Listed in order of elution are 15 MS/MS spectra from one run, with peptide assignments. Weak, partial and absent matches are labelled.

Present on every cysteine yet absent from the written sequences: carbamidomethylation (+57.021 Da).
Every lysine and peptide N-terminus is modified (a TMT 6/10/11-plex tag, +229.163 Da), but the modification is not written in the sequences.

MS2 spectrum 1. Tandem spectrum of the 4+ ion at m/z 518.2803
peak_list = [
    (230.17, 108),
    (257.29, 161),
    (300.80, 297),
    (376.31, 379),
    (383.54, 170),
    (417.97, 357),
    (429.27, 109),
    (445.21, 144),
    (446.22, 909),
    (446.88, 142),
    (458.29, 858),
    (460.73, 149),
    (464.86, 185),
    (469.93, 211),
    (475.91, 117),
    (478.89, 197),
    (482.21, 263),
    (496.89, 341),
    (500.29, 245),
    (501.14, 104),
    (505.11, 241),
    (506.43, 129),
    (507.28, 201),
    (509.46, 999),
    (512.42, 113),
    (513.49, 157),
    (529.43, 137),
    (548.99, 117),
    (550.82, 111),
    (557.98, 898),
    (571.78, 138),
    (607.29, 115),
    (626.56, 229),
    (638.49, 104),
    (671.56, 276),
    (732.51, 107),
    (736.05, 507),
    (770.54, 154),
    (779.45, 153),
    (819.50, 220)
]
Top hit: LGSASSSHGSIQESHK [very strong]
Error: +0.7 ppm; Bonds covered: 11 of 15; From protein: Calcium/calmodulin-dependent protein kinase type IV (CAMK4, Q16566); Organism: Homo sapiens; Observed mass: 2069.092 Da; Stretches of unproven order: L1-A4
What each peak is:
  557.98 y8^2 or y14^3
  736.05 b13^2
  376.31 y1
  417.97 y9^3
  300.80 y3^2
  671.56 b12^2
  505.11 y12^3
  626.56 y9^2
  819.50 b7
  507.28 b9^2
  478.89 b8^2
  257.29 y2^2
  513.49 y2
  770.54 b14-H2O^2
  779.45 b14^2
  529.43 y7^2
  607.29 b11^2
  550.82 b10^2
  429.27 y5^2
  732.51 b6

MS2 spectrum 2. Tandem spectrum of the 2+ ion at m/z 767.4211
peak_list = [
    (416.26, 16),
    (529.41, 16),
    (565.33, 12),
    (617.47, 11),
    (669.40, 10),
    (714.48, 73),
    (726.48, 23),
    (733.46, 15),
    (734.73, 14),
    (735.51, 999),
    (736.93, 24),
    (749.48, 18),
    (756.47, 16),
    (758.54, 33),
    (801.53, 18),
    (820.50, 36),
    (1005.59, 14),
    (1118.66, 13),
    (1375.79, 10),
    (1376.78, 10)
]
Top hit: GELGM(ox)SPPGSK [strong]
Error: +0.1 ppm; Bonds covered: 5 of 10; From protein: Chromobox protein homolog 2 (CBX2, Q14781); Organism: Homo sapiens; Observed mass: 1532.828 Da; Stretches of unproven order: G1-E2, G4-M5, P8-K11
What each peak is:
  714.48 y5
  820.50 b6
  758.54 p-H2O^2
  416.26 b2
  529.41 b3
  733.46 b5
  617.47 y4

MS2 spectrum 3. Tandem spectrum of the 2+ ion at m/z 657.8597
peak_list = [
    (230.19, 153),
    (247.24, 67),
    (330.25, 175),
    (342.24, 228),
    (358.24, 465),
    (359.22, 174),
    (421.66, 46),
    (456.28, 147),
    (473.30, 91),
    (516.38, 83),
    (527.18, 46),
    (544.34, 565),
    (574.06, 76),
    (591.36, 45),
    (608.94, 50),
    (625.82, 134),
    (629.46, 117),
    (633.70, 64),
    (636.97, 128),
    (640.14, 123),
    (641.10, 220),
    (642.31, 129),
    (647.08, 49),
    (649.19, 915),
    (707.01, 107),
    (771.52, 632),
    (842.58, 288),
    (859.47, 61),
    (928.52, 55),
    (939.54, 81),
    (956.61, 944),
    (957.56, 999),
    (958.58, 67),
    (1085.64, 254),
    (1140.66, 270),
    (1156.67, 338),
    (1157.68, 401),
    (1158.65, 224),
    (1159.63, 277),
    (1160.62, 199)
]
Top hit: QWLNANPSR [very strong]
Error: +0.4 ppm; Bonds covered: 5 of 8; From protein: Type II inositol 1,4,5-trisphosphate 5-phosphatase (INPP5B, P32019); Organism: Homo sapiens; Observed mass: 1313.705 Da; Stretches of unproven order: L3-A5, P7-S8
What each peak is:
  957.56 y8
  956.61 b6
  649.19 p-H2O^2
  771.52 y7
  544.34 y5 or b2
  358.24 b1
  842.58 b5
  1140.66 b8
  342.24 y3-NH3
  330.25 a1
  359.22 y3
  456.28 y4-NH3
  629.46 a3
  473.30 y4
  516.38 a2
  939.54 b6-NH3 or y8-H2O
  958.58 y8 isotope
  928.52 a6

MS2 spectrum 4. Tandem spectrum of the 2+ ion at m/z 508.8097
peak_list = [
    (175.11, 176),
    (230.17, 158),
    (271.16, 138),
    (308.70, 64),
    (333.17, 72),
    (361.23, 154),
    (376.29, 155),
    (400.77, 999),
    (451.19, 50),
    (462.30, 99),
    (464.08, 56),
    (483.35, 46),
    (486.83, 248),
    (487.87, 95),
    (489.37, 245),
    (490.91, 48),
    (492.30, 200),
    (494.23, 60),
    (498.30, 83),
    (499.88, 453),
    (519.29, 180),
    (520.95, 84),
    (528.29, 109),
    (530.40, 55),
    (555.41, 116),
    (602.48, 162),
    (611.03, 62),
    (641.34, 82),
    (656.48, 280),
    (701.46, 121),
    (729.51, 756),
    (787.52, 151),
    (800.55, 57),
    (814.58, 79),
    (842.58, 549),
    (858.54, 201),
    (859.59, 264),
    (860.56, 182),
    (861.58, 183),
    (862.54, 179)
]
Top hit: MTGPILR [very strong]
Error: -0.3 ppm; Bonds covered: 5 of 6; From protein: B-cell lymphoma/leukemia 11B (BCL11B, Q9C0K0); Organism: Homo sapiens; Observed mass: 1015.605 Da; Stretches of unproven order: P4-I5
What each peak is:
  729.51 b5
  842.58 b6
  499.88 p-H2O^2
  656.48 y6
  519.29 b3
  175.11 y1
  361.23 b1
  271.16 y2-NH3
  701.46 a5
  555.41 y5
  462.30 b2
  498.30 y4
  814.58 a6
  333.17 a1

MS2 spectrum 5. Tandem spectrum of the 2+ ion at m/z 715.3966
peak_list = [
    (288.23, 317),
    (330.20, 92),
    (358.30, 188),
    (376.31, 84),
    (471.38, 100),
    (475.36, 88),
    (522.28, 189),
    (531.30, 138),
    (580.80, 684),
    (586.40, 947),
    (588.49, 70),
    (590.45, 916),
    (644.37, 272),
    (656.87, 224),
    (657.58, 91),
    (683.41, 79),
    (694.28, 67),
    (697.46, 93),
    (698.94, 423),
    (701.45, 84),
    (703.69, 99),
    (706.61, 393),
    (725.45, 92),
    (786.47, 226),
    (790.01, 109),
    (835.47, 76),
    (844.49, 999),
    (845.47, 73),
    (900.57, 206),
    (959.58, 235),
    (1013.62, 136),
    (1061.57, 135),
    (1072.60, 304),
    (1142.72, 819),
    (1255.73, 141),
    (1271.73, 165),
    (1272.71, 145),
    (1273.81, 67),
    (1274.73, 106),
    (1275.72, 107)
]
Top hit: QLDAENLELR [very strong]
Error: +0.8 ppm; Bonds covered: 9 of 9; From protein: Protein Daple (CCDC88C, Q9P219); Organism: Homo sapiens; Observed mass: 1428.779 Da; Stretches of unproven order: none
What each peak is:
  844.49 y7
  586.40 b3
  1142.72 b8
  706.61 p-H2O^2
  288.23 y2
  1072.60 y9
  644.37 y5
  959.58 y8
  786.47 b5
  900.57 b6
  358.30 b1
  1255.73 b9
  1013.62 b7
  471.38 b2
  330.20 a1
  657.58 b4
  845.47 y7 isotope

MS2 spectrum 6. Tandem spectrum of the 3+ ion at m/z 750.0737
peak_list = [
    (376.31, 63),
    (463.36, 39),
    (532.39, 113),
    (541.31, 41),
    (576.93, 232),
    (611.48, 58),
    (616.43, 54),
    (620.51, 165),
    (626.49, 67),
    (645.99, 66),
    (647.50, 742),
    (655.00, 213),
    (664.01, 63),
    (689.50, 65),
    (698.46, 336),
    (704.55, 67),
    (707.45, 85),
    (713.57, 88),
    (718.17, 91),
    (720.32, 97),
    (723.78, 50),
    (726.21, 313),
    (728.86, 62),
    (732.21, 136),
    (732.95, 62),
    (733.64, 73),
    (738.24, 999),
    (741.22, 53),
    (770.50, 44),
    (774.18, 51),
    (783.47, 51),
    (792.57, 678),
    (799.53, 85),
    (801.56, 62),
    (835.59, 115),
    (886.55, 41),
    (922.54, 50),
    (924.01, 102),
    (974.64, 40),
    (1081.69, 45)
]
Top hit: DAPISPASIASSSSTPSSK [very strong]
Error: -0.3 ppm; Bonds covered: 11 of 18; From protein: Transducin-like enhancer protein 4 (TLE4, Q04727); Organism: Homo sapiens; Observed mass: 2247.199 Da; Stretches of unproven order: D1-I4, A7-I9, S14-T15, P16-S17
What each peak is:
  647.50 y4
  792.57 b6-H2O or b15-H2O^2
  698.46 b13-H2O^2
  576.93 b10^2
  655.00 b12-H2O^2
  620.51 b11^2
  835.59 y6
  532.39 y3-H2O or b9-H2O^2
  720.32 y13^2
  713.57 b5
  707.45 b13^2
  626.49 b4
  376.31 y1
  664.01 b12^2
  801.56 b15^2
  611.48 b11-H2O^2
  922.54 y7
  1081.69 b9
  541.31 b9^2
  463.36 y2

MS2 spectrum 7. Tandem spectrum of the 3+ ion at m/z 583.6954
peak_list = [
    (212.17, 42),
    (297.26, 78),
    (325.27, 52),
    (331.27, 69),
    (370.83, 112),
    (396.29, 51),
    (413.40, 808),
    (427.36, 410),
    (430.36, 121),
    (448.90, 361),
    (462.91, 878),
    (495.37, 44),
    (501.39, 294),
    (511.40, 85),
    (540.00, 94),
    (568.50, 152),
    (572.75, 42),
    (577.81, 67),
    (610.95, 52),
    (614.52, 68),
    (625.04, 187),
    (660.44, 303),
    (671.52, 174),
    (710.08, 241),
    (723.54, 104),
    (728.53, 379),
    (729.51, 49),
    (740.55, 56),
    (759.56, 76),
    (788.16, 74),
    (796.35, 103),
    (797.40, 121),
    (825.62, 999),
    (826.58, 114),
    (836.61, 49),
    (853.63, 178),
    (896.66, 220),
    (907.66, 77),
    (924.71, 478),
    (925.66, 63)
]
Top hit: RPSLGLAPGGLAVVGR [very strong]
Error: +1.1 ppm; Bonds covered: 11 of 15; From protein: Protein Wiz (WIZ, O95785); Organism: Homo sapiens; Observed mass: 1748.064 Da; Stretches of unproven order: R1-G5
What each peak is:
  825.62 y9
  462.91 b7^2
  413.40 y9^2
  924.71 b7
  427.36 b6^2
  728.53 y8
  448.90 y10^2
  660.44 b12^2
  501.39 y5
  710.08 b13^2
  896.66 y10
  625.04 b11^2 or y14-H2O^2
  853.63 b6
  671.52 y7
  568.50 b10^2
  430.36 y4
  826.58 y9 isotope
  370.83 b5^2
  723.54 b5-NH3
  540.00 b9^2
  511.40 b8^2
  907.66 b7-NH3
  759.56 b14^2
  788.16 b15^2
  331.27 y3
  614.52 y6
  577.81 p-H2O^3
  925.66 b7 isotope
  740.55 b5
  836.61 b6-NH3
  729.51 y8 isotope

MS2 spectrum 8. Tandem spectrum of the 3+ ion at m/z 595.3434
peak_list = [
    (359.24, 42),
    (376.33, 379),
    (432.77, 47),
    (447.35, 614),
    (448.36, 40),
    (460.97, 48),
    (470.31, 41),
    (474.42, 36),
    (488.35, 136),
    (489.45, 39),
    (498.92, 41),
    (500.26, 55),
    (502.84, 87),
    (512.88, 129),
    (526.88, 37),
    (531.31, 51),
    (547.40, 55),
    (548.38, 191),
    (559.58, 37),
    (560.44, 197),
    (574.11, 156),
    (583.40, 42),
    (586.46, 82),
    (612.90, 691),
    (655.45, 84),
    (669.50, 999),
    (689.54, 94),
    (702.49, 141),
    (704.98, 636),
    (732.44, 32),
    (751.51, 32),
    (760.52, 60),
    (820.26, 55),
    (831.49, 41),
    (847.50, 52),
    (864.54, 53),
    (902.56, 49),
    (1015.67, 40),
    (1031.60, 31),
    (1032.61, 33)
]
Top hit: HLAAEICAEIAK [very strong]
Error: +0.9 ppm; Bonds covered: 7 of 11; From protein: Tetratricopeptide repeat protein 21B (TTC21B, Q7Z4L5); Organism: Homo sapiens; Observed mass: 1783.008 Da; Stretches of unproven order: H1-E5
What each peak is:
  669.50 b10^2
  612.90 b9^2
  704.98 b11^2
  447.35 y2
  376.33 y1
  560.44 y3
  548.38 b8^2
  512.88 b7^2
  689.54 y4
  760.52 y5
  864.54 b6
  902.56 y6-H2O
  460.97 y6^2
  432.77 b6^2
  359.24 y1-NH3
  448.36 y2 isotope
  751.51 b5

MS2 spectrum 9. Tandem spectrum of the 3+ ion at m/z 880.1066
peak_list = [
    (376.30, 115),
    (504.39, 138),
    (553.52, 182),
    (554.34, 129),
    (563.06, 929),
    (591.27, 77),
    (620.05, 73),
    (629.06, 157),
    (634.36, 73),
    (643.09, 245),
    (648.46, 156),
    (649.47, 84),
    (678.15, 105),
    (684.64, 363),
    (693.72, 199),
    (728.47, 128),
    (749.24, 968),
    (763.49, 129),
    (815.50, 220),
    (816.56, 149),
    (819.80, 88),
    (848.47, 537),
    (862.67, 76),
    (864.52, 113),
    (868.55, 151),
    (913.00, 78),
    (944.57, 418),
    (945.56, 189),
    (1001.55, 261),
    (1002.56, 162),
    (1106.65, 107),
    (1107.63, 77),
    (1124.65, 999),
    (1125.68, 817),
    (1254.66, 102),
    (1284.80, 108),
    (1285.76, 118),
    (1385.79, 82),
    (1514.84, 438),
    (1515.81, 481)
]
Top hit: TQQDIEGPWTEPYTDGSQK [very strong]
Error: +0.6 ppm; Bonds covered: 12 of 18; From protein: Inositol-trisphosphate 3-kinase C (ITPKC, Q96DU7); Organism: Homo sapiens; Observed mass: 2637.298 Da; Stretches of unproven order: T1-I5, P8-W9, P12-Y13
What each peak is:
  1124.65 y8
  749.24 b11-H2O^2
  563.06 y8^2
  1125.68 y8 isotope
  1515.81 b11 isotope
  1514.84 b11
  944.57 b6
  684.64 b10-H2O^2
  1001.55 b7
  643.09 b9^2
  815.50 b5
  693.72 b10^2
  945.56 b6 isotope
  1002.56 b7 isotope
  648.46 y4
  816.56 b5 isotope
  504.39 y2
  763.49 y5
  376.30 y1
  864.52 y6
  1284.80 b9
  1106.65 y8-H2O
  678.15 y10^2
  819.80 y12^2
  649.47 y4 isotope
  1385.79 b10
  591.27 y3

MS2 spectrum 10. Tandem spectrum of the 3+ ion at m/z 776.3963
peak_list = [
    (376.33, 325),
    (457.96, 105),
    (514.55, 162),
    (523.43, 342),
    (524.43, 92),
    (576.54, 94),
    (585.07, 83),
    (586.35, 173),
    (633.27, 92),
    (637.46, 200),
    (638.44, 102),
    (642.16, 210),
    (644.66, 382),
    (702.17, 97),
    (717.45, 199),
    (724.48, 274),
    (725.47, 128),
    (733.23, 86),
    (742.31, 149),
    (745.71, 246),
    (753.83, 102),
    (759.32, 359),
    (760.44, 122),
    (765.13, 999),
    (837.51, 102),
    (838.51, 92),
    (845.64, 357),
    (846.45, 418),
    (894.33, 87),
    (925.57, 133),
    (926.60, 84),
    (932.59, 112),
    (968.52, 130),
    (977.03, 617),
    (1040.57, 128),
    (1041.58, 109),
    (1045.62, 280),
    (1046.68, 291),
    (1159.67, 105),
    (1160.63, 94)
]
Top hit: NELMQSLNQDSNSNFK [very strong]
Error: +1.8 ppm; Bonds covered: 13 of 15; From protein: Thyroid receptor-interacting protein 11 (TRIP11, Q15643); Organism: Homo sapiens; Observed mass: 2326.167 Da; Stretches of unproven order: N1-L3
What each peak is:
  644.66 b9^2
  845.64 b5 or b13^2
  523.43 y2
  376.33 y1
  1045.62 b7
  724.48 y4
  745.71 b11^2
  642.16 y9^2
  637.46 y3
  717.45 b4
  586.35 b3
  742.31 y11^2
  925.57 y6
  1040.57 y7
  725.47 y4 isotope
  932.59 b6
  1159.67 b8
  638.44 y3 isotope
  702.17 b10^2
  1160.63 b8 isotope
  524.43 y2 isotope
  838.51 y5
  926.60 y6 isotope
  585.07 y8^2

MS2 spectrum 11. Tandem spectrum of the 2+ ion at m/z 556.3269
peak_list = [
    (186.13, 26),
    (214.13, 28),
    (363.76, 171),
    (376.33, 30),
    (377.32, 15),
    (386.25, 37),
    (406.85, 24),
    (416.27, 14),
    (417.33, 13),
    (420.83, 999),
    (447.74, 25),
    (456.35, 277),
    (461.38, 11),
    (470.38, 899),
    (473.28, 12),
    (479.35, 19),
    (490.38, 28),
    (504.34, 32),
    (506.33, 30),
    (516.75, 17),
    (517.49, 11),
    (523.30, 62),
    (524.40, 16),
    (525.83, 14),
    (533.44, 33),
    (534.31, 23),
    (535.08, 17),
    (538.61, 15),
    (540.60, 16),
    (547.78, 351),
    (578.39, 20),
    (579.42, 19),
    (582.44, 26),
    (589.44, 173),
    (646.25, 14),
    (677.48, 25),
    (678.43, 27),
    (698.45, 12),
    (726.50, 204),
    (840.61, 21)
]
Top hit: FLVFNSR [strong]
Error: +0.3 ppm; Bonds covered: 3 of 6; From protein: Glycerol kinase 3 (GK3, Q14409); Organism: Homo sapiens; Observed mass: 1110.639 Da; Stretches of unproven order: F1-L2, N5-R7
What each peak is:
  547.78 p-H2O^2
  589.44 b3
  523.30 y4
  376.33 y3
  506.33 y4-NH3
  490.38 b2
  524.40 y4 isotope

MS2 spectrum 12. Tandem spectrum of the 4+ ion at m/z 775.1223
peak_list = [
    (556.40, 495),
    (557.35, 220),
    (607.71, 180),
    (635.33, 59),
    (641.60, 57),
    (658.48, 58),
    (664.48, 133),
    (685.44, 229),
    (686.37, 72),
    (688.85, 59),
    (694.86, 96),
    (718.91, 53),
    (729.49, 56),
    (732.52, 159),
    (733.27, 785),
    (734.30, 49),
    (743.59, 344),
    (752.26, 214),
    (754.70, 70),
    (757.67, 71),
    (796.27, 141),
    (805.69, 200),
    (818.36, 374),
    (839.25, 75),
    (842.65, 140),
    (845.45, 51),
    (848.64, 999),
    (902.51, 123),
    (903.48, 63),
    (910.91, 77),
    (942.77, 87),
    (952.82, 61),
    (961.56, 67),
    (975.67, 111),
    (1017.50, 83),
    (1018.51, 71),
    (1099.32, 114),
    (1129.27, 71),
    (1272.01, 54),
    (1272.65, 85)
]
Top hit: IGETVLSFHIHPGSDTCDGCEPGQVR [strong]
Error: +0.2 ppm; Bonds covered: 7 of 25; From protein: Angiogenic factor with G patch and FHA domains 1 (AGGF1, Q8N302); Organism: Homo sapiens; Observed mass: 3096.460 Da; Stretches of unproven order: I1-V5, S7-C17, P22-R26
What each peak is:
  556.40 y5
  685.44 y6
  557.35 y5 isotope
  607.71 b15^3 or b9^2
  732.52 b11^2 or y13-NH3^2
  842.65 b6
  902.51 y8
  1017.50 y9
  686.37 y6 isotope
  903.48 y8 isotope
  729.49 b5
  845.45 y7

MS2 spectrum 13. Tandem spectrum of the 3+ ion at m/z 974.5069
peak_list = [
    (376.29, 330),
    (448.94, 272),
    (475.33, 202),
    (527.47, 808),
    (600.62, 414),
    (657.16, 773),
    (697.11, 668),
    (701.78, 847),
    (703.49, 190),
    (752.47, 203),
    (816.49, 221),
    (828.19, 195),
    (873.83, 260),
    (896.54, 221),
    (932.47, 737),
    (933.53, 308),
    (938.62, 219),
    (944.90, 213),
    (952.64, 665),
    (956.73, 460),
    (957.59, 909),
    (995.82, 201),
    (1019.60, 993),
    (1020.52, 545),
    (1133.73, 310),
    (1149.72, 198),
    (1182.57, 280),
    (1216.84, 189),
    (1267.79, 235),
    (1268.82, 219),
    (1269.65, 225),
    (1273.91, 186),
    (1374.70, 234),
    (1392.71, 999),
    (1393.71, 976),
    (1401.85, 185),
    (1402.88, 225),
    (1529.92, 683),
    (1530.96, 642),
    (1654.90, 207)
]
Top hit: ALLPQQSYSLAQPLYSPVCTNGER [strong]
Error: +1.1 ppm; Bonds covered: 10 of 23; From protein: BCL-6 corepressor (BCOR, Q6W2J9); Organism: Homo sapiens; Observed mass: 2920.499 Da; Stretches of unproven order: A1-L3, Q6-Y8, S9-A11, P13-L14, P17-T20, N21-R24
What each peak is:
  1392.71 y12
  1019.60 y9
  1393.71 y12 isotope
  527.47 b3
  932.47 y8
  1529.92 b12
  697.11 y12^2
  1530.96 b12 isotope
  1020.52 y9 isotope
  933.53 y8 isotope
  1182.57 y10
  896.54 y16^2
  752.47 b5
  475.33 y4
  995.82 b16^2
  1149.72 y20^2
  1401.85 b11

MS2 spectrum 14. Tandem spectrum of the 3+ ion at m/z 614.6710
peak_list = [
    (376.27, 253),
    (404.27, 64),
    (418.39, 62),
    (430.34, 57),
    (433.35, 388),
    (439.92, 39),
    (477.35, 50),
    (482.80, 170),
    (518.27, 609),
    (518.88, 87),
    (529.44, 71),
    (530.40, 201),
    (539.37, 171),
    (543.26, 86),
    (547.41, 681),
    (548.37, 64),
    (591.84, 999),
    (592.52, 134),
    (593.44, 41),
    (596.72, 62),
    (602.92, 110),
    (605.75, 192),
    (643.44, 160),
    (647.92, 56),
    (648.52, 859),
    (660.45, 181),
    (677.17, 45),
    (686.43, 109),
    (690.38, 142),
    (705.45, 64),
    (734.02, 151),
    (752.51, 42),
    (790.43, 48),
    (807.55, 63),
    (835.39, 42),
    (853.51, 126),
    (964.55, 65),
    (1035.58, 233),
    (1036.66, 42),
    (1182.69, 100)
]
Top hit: AAVCGFEAFINGK [very strong]
Error: +0.0 ppm; Bonds covered: 8 of 12; From protein: Protein mono-ADP-ribosyltransferase PARP4 (PARP4, Q9UKK3); Organism: Homo sapiens; Observed mass: 1840.991 Da; Stretches of unproven order: A1-V3, C4-F6
What each peak is:
  591.84 b9^2
  648.52 b10^2
  547.41 y3
  518.27 b8^2
  433.35 y2
  376.27 y1
  1035.58 b8
  530.40 y3-NH3
  660.45 y4
  482.80 b7^2
  643.44 y4-NH3
  734.02 b12^2
  686.43 y10^2
  1182.69 b9
  529.44 y3-H2O
  964.55 b7
  548.37 y3 isotope
  404.27 y5^2
  705.45 b11^2
  807.55 y5
  418.39 b6^2
  790.43 y5-NH3
  835.39 b6
  1036.66 b8 isotope
  439.92 y6^2

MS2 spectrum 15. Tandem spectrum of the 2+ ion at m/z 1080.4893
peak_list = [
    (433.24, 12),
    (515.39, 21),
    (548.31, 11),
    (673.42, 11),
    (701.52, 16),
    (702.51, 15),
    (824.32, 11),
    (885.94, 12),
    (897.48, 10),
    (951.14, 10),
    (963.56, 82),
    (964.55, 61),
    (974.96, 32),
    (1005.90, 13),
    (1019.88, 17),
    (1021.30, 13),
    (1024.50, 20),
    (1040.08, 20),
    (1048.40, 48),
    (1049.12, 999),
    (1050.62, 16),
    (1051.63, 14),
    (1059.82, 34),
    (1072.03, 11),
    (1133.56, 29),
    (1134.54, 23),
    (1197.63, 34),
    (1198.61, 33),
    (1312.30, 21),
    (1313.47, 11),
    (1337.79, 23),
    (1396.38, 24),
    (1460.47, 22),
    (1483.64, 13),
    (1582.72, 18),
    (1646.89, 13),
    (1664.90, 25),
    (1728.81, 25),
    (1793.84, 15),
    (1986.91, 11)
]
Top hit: GVESVFDIMEM(ox)EDEER [moderate]; else GVESVFDIM(ox)EMEDEER [very weak]
The fragments leave the site open.
From protein: U5 small nuclear ribonucleoprotein 200 kDa helicase (SNRNP200, O75643); Organism: Homo sapiens; Observed mass: 2158.964 Da
What each peak is for the first candidate:
  963.56 b7
  964.55 b7 isotope
  1197.63 y9
  515.39 b3
  701.52 b5
  433.24 y3
  548.31 y4

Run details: Organism of origin: Homo sapiens. The sample: run type: fraction series; strain: Jurkat; material: cells; health: T-cell acute lymphoblastic leukemia cell line; time: 4 hours; tmt channels: vehicle (DMSO) x3, ALV1 1 µM, ALV2 1 µM; fraction: 12. Cleavage enzyme: trypsin. Acquired on Orbitrap Fusion Lumos with CID. Fragment m/z values are accurate only to about 0.5.